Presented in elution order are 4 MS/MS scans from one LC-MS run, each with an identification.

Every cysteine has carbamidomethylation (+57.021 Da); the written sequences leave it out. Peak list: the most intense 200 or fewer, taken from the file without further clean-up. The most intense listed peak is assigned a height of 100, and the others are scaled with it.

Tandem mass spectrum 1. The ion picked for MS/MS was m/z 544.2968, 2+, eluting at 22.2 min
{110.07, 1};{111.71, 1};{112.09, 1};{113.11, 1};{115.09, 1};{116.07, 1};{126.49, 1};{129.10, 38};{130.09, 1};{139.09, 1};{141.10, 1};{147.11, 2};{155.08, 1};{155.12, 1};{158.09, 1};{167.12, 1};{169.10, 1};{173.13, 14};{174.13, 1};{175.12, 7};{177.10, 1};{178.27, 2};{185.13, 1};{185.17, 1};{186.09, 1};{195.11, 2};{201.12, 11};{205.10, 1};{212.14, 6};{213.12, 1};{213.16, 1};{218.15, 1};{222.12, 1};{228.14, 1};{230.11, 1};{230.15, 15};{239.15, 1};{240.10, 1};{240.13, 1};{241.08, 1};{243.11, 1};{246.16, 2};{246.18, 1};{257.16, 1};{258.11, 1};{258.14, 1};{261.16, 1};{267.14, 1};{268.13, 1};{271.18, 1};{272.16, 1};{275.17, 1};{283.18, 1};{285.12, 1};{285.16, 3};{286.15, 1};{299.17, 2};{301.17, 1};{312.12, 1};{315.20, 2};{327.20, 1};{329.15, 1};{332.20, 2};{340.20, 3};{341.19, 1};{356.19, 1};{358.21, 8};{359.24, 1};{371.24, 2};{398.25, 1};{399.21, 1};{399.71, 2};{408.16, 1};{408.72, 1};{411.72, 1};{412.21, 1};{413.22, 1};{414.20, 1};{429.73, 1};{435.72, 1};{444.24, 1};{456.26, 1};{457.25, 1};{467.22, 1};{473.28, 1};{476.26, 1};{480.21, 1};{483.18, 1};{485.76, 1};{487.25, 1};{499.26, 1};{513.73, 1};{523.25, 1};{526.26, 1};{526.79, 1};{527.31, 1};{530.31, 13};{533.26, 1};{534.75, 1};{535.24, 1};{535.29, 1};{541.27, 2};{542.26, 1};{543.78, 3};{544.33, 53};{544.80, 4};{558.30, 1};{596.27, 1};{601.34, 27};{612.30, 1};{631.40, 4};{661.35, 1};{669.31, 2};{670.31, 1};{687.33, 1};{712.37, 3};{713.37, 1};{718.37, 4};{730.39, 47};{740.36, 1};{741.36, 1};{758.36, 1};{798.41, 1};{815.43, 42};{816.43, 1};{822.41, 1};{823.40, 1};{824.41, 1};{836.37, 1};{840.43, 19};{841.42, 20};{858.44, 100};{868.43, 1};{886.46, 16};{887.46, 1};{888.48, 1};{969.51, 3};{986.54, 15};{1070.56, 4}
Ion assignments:
* 175.12 = y1+
* 246.16 = y2+
* 359.24 = y3+
* 473.28 = y4+
* 530.31 = y5+
* 601.34 = y6+
* 301.17 = y6++
* 730.39 = y7+
* 858.44 = y8+
* 429.73 = y8++
* 986.54 = y9+
* 230.15 = b2+
* 358.21 = b3+
* 487.25 = b4+
* 158.09 = y1-NH3+
* 456.26 = y4-NH3+
* 712.37 = y7-H2O+
* 840.43 = y8-H2O+
* 841.42 = y8-NH3+
* 969.51 = y9-NH3+
* 212.14 = b2-H2O+
* 213.12 = b2-NH3+
* 340.20 = b3-H2O+
* 341.19 = b3-NH3+
* 541.27 = b5-NH3+
* 535.29 = prec-H2O++
* 185.13 = internal IA
* 228.14 = internal NI
* 230.11 = internal QE-CO
* 240.10 = internal QE-H2O
* 243.11 = internal AGN
* 257.16 = internal KQ
* 258.11 = internal QE
* 285.16 = internal GNI
* 299.17 = internal NIA
* 329.15 = internal QEA
* 356.19 = internal AGNI
* 112.09 = Imm-R-NH3
* 713.37 = y7-H2O+ M+1
Candidates: {"TKQEAGNIAR": 0.99}
Modifications: none
Precursor mass error: +0.8 ppm
Intensity explained: 54%
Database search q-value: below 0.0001
Protein match: Succinate--CoA ligase [ADP-forming] subunit beta, mitochondrial (g.22201, A0A1B6FSU6)
Protein positions: 65-74

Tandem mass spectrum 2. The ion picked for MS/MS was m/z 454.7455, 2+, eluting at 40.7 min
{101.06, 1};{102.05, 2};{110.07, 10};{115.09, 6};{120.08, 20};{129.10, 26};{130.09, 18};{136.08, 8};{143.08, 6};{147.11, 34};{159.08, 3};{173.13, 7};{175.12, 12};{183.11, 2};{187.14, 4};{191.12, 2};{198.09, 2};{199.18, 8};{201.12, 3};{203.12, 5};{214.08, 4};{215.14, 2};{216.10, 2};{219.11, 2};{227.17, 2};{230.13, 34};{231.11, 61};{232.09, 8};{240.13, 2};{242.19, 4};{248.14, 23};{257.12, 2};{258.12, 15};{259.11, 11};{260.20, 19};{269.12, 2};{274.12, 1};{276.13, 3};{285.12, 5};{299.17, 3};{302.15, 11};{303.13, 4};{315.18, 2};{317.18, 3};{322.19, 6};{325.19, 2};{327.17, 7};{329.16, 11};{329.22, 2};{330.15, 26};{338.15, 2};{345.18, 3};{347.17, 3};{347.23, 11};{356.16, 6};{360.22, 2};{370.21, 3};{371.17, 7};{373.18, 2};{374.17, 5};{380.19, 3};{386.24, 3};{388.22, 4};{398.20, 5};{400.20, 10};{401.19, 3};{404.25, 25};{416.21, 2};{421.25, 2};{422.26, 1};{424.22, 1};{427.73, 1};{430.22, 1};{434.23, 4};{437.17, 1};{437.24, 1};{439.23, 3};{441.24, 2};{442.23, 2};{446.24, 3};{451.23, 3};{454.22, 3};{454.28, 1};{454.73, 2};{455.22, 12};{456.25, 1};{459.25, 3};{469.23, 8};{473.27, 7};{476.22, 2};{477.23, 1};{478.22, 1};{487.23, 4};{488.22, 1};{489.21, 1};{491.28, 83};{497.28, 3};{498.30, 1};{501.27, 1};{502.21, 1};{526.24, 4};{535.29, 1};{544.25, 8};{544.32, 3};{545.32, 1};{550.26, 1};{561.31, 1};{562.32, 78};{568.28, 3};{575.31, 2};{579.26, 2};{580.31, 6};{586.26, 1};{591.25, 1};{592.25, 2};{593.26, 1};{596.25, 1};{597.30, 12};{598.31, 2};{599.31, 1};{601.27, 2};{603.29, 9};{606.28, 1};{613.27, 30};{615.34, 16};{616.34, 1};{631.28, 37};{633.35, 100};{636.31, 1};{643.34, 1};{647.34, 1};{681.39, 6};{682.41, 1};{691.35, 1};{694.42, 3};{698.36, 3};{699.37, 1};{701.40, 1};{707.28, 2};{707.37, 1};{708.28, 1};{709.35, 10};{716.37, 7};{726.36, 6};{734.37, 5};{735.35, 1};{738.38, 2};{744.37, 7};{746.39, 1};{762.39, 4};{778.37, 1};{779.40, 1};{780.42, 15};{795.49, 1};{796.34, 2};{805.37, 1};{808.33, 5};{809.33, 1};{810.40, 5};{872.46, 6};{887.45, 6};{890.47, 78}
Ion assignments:
* 147.11 = y1+
* 260.20 = y2+
* 347.23 = y3+
* 404.25 = y4+
* 491.28 = y5+
* 562.32 = y6+
* 633.35 = y7+
* 317.18 = y7++
* 780.42 = y8+
* 276.13 = b2+
* 347.17 = b3+
* 129.10 = y1-H2O+
* 130.09 = y1-NH3+
* 242.19 = y2-H2O+
* 329.22 = y3-H2O+
* 386.24 = y4-H2O+
* 473.27 = y5-H2O+
* 615.34 = y7-H2O+
* 258.12 = b2-H2O+
* 259.11 = b2-NH3+
* 329.16 = b3-H2O+
* 330.15 = b3-NH3+
* 400.20 = b4-H2O+
* 487.23 = b5-H2O+
* 544.25 = b6-H2O+
* 631.28 = b7-H2O+
* 248.14 = a2+
* 115.09 = internal AA-CO
* 143.08 = internal AA
* 159.08 = internal AS
* 173.13 = internal SL-CO
* 183.11 = internal SL-H2O
* 191.12 = internal FA-CO
* 198.09 = internal ASG-H2O
* 201.12 = internal SL
* 214.08 = internal SGS-H2O
* 216.10 = internal ASG
* 219.11 = internal FA
* 232.09 = internal SGS
* 303.13 = internal ASGS
* 345.18 = internal SGSL
* 120.08 = Imm-F
Candidates: {"QFAASGSLK": 0.99}
Modifications: none
Precursor mass error: +0.1 ppm
Intensity explained: 55%
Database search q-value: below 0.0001
Protein match: Sperm-associated antigen 6 (g.19714, A0A1B6F7E2)
Protein positions: 449-457

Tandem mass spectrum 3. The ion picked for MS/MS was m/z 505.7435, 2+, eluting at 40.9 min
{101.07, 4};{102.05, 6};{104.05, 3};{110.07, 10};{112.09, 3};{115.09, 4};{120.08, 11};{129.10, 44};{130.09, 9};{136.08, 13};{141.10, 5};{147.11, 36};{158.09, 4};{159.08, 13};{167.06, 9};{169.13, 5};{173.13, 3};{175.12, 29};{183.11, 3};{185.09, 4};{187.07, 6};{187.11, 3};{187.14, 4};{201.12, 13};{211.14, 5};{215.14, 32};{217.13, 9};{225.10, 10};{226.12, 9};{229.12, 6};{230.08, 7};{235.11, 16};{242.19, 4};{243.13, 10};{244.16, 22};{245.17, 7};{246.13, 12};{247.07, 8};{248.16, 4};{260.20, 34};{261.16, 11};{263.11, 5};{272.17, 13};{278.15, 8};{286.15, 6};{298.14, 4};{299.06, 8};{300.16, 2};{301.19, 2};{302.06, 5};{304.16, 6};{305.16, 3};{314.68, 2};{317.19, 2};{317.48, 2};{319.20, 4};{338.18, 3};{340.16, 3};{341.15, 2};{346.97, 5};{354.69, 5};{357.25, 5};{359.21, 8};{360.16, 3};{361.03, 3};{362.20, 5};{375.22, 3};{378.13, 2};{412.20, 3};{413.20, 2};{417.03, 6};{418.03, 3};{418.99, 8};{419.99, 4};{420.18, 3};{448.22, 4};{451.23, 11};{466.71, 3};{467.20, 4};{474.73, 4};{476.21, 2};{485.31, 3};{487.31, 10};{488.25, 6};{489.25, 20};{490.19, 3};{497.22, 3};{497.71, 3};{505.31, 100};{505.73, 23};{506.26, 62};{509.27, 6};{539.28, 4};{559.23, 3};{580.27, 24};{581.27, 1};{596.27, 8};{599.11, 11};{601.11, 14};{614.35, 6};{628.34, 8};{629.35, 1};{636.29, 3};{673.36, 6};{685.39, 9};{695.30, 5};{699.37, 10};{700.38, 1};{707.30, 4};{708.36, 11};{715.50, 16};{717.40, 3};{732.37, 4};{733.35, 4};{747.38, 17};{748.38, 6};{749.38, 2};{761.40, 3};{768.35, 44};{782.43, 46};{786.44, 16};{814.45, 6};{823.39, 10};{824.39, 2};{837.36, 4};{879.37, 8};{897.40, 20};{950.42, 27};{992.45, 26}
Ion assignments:
* 147.11 = y1+
* 261.16 = y2+
* 362.20 = y3+
* 509.27 = y4+
* 768.35 = y7+
* 897.40 = y8+
* 243.13 = b2+
* 300.16 = b3+
* 129.10 = y1-H2O+
* 130.09 = y1-NH3+
* 246.13 = y4-H2O++
* 215.14 = a2+
* 497.22 = prec-NH3++
* 102.05 = Imm-E
* 120.08 = Imm-F
Candidates: {"LEGSDFTNK": 0.99}
Modifications: none
Precursor mass error: +0.8 ppm
Intensity explained: 20%
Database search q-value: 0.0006
Protein match: Thioredoxin domain-containing protein 17 (g.16928, A0A1B6GSX8)
Protein positions: 107-115

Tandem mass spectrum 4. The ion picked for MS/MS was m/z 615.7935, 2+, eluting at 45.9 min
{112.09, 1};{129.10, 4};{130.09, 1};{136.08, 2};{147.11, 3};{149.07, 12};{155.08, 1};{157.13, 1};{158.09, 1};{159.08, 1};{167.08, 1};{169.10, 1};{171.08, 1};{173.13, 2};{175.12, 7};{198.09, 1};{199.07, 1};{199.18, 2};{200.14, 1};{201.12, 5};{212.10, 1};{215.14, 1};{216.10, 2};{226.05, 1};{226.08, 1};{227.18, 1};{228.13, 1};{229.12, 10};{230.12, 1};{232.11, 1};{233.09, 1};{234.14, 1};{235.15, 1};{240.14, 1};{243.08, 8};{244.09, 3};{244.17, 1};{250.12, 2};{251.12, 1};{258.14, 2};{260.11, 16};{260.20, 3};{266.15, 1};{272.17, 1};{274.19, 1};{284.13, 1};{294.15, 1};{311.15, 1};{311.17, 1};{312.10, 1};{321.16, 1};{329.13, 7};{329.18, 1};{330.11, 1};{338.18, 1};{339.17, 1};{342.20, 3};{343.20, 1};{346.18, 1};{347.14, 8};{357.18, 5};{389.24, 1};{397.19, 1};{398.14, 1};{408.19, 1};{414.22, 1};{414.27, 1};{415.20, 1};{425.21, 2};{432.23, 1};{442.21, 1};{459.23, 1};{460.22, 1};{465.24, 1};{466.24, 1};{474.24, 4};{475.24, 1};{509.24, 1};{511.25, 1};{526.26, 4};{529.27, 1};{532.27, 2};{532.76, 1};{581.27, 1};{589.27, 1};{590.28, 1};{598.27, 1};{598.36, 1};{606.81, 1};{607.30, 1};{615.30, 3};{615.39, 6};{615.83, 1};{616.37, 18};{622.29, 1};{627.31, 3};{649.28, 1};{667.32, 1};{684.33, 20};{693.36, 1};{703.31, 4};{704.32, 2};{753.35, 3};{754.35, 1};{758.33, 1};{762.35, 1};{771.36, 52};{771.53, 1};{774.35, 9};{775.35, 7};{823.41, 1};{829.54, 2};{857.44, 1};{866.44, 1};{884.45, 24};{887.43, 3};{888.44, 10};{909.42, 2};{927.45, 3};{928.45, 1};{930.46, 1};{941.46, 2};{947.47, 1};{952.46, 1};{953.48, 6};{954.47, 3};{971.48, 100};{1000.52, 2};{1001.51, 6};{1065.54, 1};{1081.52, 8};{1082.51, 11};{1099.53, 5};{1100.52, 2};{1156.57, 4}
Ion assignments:
* 175.12 = y1+
* 338.18 = y2+
* 425.21 = y3+
* 526.26 = y4+
* 627.31 = y5+
* 684.33 = y6+
* 771.36 = y7+
* 884.45 = y8+
* 971.48 = y9+
* 1099.53 = y10+
* 260.11 = b2+
* 347.14 = b3+
* 460.22 = b4+
* 158.09 = y1-NH3+
* 321.16 = y2-NH3+
* 408.19 = y3-NH3+
* 509.24 = y4-NH3+
* 753.35 = y7-H2O+
* 866.44 = y8-H2O+
* 953.48 = y9-H2O+
* 1081.52 = y10-H2O+
* 1082.51 = y10-NH3+
* 243.08 = b2-NH3+
* 329.13 = b3-H2O+
* 330.11 = b3-NH3+
* 442.21 = b4-H2O+
* 232.11 = a2+
* 432.23 = a4+
* 159.08 = internal GT
* 173.13 = internal SL-CO
* 198.09 = internal QS-H2O
* 201.12 = internal SL
* 216.10 = internal QS
* 240.14 = internal LSG-H2O
* 258.14 = internal LSG
* 311.17 = internal QSL-H2O
* 329.18 = internal QSL
* 112.09 = Imm-R-NH3
* 136.08 = Imm-Y
* 754.35 = y7-H2O+ M+1
Candidates: {"MQSLSGTTSYR": 0.99}
Modifications: none
Precursor mass error: +1.1 ppm
Intensity explained: 61%
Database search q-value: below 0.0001

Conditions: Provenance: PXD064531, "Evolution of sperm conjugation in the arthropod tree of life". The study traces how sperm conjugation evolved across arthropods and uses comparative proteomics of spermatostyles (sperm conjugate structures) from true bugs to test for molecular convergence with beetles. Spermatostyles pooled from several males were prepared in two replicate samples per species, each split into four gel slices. Conditions of this sample: organism: Cuerna striata; material: spermatostyles (pooled from several males); extract: SDS-PAGE gel slice, in-gel tryptic digest; fraction: gel slice 2. enzyme=trypsin. For these measurements the instrument was Orbitrap Fusion Lumos.